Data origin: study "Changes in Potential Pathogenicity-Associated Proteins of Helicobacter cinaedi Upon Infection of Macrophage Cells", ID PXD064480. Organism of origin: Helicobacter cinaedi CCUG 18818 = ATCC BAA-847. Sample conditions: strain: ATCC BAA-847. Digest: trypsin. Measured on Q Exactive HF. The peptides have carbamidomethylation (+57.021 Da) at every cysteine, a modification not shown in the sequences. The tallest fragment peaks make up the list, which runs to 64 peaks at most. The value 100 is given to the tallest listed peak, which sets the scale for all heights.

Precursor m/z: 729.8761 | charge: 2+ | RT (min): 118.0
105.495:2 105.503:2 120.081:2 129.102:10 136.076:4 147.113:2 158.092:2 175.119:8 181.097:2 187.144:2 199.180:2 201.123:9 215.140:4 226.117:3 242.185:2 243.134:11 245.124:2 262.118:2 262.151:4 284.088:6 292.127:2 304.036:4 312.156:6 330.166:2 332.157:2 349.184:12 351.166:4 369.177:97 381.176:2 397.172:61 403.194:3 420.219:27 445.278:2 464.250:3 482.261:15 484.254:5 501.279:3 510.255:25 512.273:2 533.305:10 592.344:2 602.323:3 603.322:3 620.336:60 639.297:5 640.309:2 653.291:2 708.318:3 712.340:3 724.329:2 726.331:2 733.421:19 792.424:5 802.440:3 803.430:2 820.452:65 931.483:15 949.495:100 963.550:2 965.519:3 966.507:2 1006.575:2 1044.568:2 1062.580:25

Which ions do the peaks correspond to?
ion	m/z
y1 +R	175.119
y2 +S	262.151
y3 +S	349.184
y4 +A	420.219
y5 +I	533.305
y6 +S	620.336
y7 +I	733.421
y8 +S	820.452
y9 +E	949.495
y10 +I	1062.580
b3 +[Gln->pyro-Glu]-QGD	284.088
b4 +I	397.172
b5 +I	510.255
b6 +E	639.297
b7 +S	726.331
y1-NH3	158.092
y2-NH3	245.124
y3-NH3	332.157
y4-NH3	403.194
y6-H2O	602.323
y8-H2O	802.440
y8-NH3	803.430
y9-H2O	931.483
y10-H2O	1044.568
b7-H2O	708.318
a4	369.177
a5	482.261
int SI	201.123
int IE-CO	215.140
int IE	243.134
int IES-H2O	312.156
int IES	330.166

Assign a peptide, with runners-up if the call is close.
[Gln->pyro-Glu]-QGDIIESISIASSR [firm, 99%]

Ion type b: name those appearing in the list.
b3, b4, b5, b6 and b7.

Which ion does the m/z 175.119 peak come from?
At m/z 175.119: y1, corresponding to the last residue (R), charge 1+.

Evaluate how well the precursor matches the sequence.
The calculated value is m/z 729.8754, and the resulting error is +1.0 ppm.

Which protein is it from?
Peptidyl-prolyl cis-trans isomerase (ppiA, A0AAI8MP42), residues 159 to 172.